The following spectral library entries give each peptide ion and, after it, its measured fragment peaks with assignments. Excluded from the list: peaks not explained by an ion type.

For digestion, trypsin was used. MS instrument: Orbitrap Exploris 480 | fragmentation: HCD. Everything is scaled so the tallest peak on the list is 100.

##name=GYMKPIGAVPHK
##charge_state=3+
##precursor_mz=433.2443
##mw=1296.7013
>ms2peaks
m/z 104.053 intensité 11 [imm. M]
m/z 110.072 intensité 40 [imm. H]
m/z 129.103 intensité 88 [y1-H2O]
m/z 130.087 intensité 15 [y1-NH3]
m/z 136.076 intensité 54 [imm. Y]
m/z 147.113 intensité 19 [y1]
m/z 193.098 intensité 100 [a2]
m/z 221.093 intensité 10 [b2]
m/z 266.162 intensité 6 [y2-H2O]
m/z 284.173 intensité 17 [y2]
m/z 339.203 intensité 6 [PIGA internal]
m/z 363.215 intensité 7 [y3-H2O]
m/z 381.226 intensité 60 [y3]
m/z 409.749 intensité 19 [y8++]
m/z 473.797 intensité 7 [y9++]
m/z 577.282 intensité 4 [b5]
m/z 608.354 intensité 34 [y6]
m/z 721.434 intensité 6 [y7]
m/z 747.386 intensité 7 [b7]
m/z 818.497 intensité 44 [y8]
END
Chance of being right: 99%

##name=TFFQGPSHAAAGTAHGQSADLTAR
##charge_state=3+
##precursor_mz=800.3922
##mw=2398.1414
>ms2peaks
m/z 110.072 intensité 57 [imm. H]
m/z 120.081 intensité 29 [imm. F]
m/z 221.130 intensité 63 [a2]
m/z 249.126 intensité 96 [b2]
m/z 276.137 intensité 33 [FQ internal]
m/z 396.195 intensité 21 [b3]
m/z 460.291 intensité 50 [y4]
m/z 528.271 intensité 37 [y10++]
m/z 717.690 intensité 71 [y22+++]
m/z 733.386 intensité 24 [y7]
m/z 741.359 intensité 27 [b15++]
m/z 749.379 intensité 34 [y16++]
m/z 794.388 intensité 23 [precursor-H2O+++]
m/z 817.911 intensité 32 [y17++]
m/z 909.953 intensité 57 [y19++]
m/z 918.471 intensité 88 [y9]
m/z 938.463 intensité 100 [y20++]
m/z 993.983 intensité 47 [y21-NH3++]
m/z 1055.532 intensité 20 [y10]
m/z 1076.035 intensité 25 [y22++]
m/z 1344.646 intensité 28 [b14]
m/z 1426.722 intensité 21 [y15]
END
Chance of being right: 99%

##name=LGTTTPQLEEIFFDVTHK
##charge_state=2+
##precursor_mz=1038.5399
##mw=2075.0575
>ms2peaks
m/z 226.119 intensité 17 [PQ internal]
m/z 272.162 intensité 12 [b3]
m/z 284.171 intensité 12 [y2]
m/z 355.200 intensité 11 [b4-H2O]
m/z 385.223 intensité 24 [y3]
m/z 456.248 intensité 23 [b5-H2O]
m/z 468.251 intensité 13 [PQLE internal]
m/z 553.297 intensité 15 [b6-H2O]
m/z 597.291 intensité 14 [PQLEE internal]
m/z 746.385 intensité 11 [y6]
m/z 801.917 intensité 63 [y13++]
m/z 893.457 intensité 34 [y7]
m/z 1135.588 intensité 22 [y9]
m/z 1264.629 intensité 39 [y10]
m/z 1377.712 intensité 35 [y11]
m/z 1602.823 intensité 100 [y13]
END
Chance of being right: 99%

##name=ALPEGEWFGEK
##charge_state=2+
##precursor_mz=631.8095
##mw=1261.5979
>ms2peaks
m/z 102.055 intensité 3 [imm. E]
m/z 120.081 intensité 3 [imm. F]
m/z 129.102 intensité 5 [y1-H2O]
m/z 147.113 intensité 3 [y1]
m/z 157.134 intensité 19 [a2]
m/z 159.092 intensité 2 [imm. W]
m/z 185.129 intensité 6 [b2]
m/z 199.108 intensité 11 [PE-CO internal]
m/z 227.102 intensité 13 [PE internal]
m/z 284.124 intensité 2 [PEG internal]
m/z 333.179 intensité 4 [y3]
m/z 411.226 intensité 6 [b4]
m/z 413.169 intensité 4 [PEGE internal]
m/z 480.247 intensité 4 [y4]
m/z 530.738 intensité 4 [y9-H2O++]
m/z 539.747 intensité 100 [y9++]
m/z 599.246 intensité 2 [PEGEW internal]
m/z 666.325 intensité 6 [y5]
m/z 746.316 intensité 2 [PEGEWF internal]
m/z 795.370 intensité 2 [y6]
m/z 852.390 intensité 33 [y7]
m/z 981.433 intensité 22 [y8]
m/z 1078.485 intensité 30 [y9]
END
Chance of being right: 99%